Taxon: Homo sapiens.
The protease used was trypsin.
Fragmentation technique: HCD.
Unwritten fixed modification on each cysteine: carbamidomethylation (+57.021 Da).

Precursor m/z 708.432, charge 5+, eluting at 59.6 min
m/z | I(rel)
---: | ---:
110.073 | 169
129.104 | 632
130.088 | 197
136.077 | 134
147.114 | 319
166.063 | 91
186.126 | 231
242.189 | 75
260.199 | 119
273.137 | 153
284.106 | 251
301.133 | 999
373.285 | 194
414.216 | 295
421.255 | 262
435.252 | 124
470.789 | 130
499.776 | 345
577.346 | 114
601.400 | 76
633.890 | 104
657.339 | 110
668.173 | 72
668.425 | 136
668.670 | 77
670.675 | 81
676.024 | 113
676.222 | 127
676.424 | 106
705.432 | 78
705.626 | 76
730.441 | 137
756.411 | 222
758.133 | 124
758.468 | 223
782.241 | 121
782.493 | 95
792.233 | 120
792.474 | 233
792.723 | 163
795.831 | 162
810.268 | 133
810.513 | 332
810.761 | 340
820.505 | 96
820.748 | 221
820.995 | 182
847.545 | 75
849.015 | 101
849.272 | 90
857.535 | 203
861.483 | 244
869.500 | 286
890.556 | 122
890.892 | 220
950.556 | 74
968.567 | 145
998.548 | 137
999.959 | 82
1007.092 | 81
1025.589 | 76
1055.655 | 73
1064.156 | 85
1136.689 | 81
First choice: YHLKDVIVGKIYFLLVRIKIKHMEIDIIK
Assignment confidence: 99%
Chemical formula: C170H281N41O38S
Intensity explained: 63%
Bonds covered: 16 of 28
Taxon: Homo sapiens
Order taken from the database: Y1-H2, K4-D5, Y12-K21, I25-D26
Fragment ions:
147.11: y1
260.20: y2
373.29: y3
601.40: y5
730.44: y6
861.48: y7
998.55: y8
499.78: y8^2+
1136.69: y18^2+
758.13: y18^3+
795.83: y19^3+
857.54: y21^3+
890.56: y22^3+
301.13: b2
414.22: b3
657.34: b5
756.41: b6
869.50: b7
435.25: b7^2+
968.57: b8
1025.59: b9
577.35: b10^2+
633.89: b11^2+
847.55: b21^3+
129.10: y1-H2O
130.09: y1-NH3
242.19: y2-H2O
950.56: b8-H2O
273.14: a2
186.13: internal GK
110.07: imm(H)
136.08: imm(Y)
758.47: y18^3+ M+1
890.89: y22^3+ M+1